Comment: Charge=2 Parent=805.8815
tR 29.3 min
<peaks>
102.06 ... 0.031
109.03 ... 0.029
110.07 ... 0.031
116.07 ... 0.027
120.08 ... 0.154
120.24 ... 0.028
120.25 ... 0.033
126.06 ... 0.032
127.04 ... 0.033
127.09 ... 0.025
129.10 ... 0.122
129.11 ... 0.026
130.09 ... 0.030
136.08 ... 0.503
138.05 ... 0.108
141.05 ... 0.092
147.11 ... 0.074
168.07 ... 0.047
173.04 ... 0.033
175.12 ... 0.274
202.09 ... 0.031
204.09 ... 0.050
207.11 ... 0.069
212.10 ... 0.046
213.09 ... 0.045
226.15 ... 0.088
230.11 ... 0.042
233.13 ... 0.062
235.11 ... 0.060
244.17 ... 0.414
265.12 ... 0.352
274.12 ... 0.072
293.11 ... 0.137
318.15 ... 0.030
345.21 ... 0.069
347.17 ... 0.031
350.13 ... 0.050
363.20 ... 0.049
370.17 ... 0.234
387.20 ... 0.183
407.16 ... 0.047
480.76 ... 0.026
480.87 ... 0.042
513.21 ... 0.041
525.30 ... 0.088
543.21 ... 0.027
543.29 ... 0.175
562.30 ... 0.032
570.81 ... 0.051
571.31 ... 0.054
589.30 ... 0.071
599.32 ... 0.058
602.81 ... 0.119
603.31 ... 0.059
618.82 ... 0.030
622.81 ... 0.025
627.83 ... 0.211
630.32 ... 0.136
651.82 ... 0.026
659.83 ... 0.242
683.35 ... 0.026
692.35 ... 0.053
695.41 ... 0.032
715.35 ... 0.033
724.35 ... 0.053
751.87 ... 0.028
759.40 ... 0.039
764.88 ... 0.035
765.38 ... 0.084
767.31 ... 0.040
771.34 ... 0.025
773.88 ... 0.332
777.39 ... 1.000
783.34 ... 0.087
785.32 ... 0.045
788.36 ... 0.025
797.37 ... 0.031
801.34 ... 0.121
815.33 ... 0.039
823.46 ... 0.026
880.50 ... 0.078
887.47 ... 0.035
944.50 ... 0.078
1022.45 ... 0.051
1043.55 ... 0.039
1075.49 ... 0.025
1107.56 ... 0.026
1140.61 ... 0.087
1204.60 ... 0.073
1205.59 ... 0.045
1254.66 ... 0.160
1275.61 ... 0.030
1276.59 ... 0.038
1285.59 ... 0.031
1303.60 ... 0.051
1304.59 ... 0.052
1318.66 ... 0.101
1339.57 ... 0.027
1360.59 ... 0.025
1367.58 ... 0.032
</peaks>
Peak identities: imm E at 102.06, y1-18 at 129.10, y1-17 at 130.09, imm Y at 136.08, y1 at 147.11, GGP internal at 212.10, y2-18 at 226.15, y2 at 244.17, a2 at 265.12, b2 at 293.11, GPY internal at 318.15, y3 at 345.21, b3 at 350.13, b4 at 407.16, y5-64 at 525.30, y10-64^2 at 570.81, y10-64^2 isotope at 571.31, y5 at 589.30, y10^2 at 602.81, y11-17^2 at 622.81, y12-64^2 at 627.83, y12^2 at 659.83, y13-64^2 at 692.35, y13-18^2 at 715.35, y13^2 at 724.35, y6 at 759.40, prec-64^2 at 773.88, prec-17^2 at 797.37, y8-64 at 880.50, y7 at 887.47, y8 at 944.50, b9 at 1022.45, y9 at 1107.56, y10-64 at 1140.61, y10 at 1204.60, y12-64 at 1254.66, b12-64 at 1303.60, b12-64 isotope at 1304.59, y12 at 1318.66, b12 at 1367.58
What it could be:
- YEGGPYGQR(me)PM(ox)TPK, highly likely, 85%
Mods: methylation on R9 and oxidation on M11
Precursor mass error: -4.6 ppm
Intensity explained: 49%
Bond coverage: 12 of 13
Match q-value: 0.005
Measured neutral mass: 1609.748 Da
Residues whose order the peaks leave open: P10-M11

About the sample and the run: Organism(s): Drosophila melanogaster. Protein cleavage by trypsin. Precursors were fragmented using HCD; instrument: Q Exactive.